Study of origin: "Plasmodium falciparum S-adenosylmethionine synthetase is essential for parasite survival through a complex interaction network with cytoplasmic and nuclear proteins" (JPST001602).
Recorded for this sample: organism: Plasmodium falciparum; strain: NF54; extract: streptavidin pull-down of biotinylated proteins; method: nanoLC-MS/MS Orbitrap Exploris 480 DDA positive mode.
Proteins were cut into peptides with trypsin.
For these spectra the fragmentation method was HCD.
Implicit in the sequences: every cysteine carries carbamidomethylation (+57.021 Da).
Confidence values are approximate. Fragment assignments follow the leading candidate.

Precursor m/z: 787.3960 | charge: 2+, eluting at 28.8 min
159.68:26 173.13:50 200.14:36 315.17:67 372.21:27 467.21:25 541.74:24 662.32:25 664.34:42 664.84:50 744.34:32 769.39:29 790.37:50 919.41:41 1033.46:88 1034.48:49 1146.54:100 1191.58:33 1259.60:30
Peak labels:
mz,ion
173.13,a2
315.17,b3
790.37,y7
919.41,y8
1033.46,y9
1146.54,y10
Plausible peptides:
- SLNILNEEGDINSR | fairly high, 90%
Modified residues: none
Calculated mass: 1572.7744 Da
Bond coverage: 5 of 13
Residues whose order the peaks leave open: S1-N3, E8-R14